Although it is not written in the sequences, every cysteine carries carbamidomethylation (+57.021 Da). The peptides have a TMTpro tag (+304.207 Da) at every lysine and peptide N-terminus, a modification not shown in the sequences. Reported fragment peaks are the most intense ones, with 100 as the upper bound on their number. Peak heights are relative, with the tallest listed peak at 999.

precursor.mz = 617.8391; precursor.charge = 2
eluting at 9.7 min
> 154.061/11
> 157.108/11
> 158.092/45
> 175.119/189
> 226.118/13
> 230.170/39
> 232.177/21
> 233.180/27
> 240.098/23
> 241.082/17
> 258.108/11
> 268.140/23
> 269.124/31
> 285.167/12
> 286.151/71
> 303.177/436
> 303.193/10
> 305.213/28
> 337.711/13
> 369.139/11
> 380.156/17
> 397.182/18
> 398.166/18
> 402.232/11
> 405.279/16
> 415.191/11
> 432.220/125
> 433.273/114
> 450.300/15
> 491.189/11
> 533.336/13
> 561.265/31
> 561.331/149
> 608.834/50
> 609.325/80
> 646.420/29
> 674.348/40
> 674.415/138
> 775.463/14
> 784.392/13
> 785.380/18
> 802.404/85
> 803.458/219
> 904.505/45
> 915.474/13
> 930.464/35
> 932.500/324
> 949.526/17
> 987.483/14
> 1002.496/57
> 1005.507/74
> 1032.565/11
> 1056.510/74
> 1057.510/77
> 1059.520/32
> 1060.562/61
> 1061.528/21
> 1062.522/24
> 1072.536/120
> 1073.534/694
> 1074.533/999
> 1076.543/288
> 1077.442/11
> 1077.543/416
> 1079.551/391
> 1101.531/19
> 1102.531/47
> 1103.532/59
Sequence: QQIEEQR
Assignment confidence: 0.75
Could also be: QQLEEQR (0.25)
I/L variants: identical fragment masses.
Fragment annotation for the first candidate:
| m/z | ion |
|---|---|
| 157.11 | y1-H2O |
| 158.09 | y1-NH3 |
| 175.12 | y1 |
| 285.17 | y2-H2O |
| 286.15 | y2-NH3 |
| 303.18 | y2 |
| 305.21 | tag ion |
| 405.28 | a1 |
| 415.19 | y3-NH3 |
| 432.22 | y3 |
| 433.27 | b1 |
| 533.34 | a2 |
| 561.27 | y4 |
| 561.33 | b2 |
| 608.83 | prec-H2O^2+ |
| 609.33 | prec-NH3^2+ |
| 646.42 | a3 |
| 674.35 | y5 |
| 674.42 | b3 |
| 775.46 | a4 |
| 784.39 | y6-H2O |
| 785.38 | y6-NH3 |
| 802.40 | y6 |
| 803.46 | b4 |
| 904.51 | a5 |
| 915.47 | b5-NH3 |
| 932.50 | b5 |
| 1032.57 | a6 |
| 1060.56 | b6 |

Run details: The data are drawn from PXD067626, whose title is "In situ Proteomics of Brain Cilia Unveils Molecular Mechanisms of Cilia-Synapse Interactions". Biological source: Mus musculus. Sample details: extract: streptavidin-enriched biotinylated proteins; fraction: fraction 1. The protease here was trypsin. Fragmented using HCD.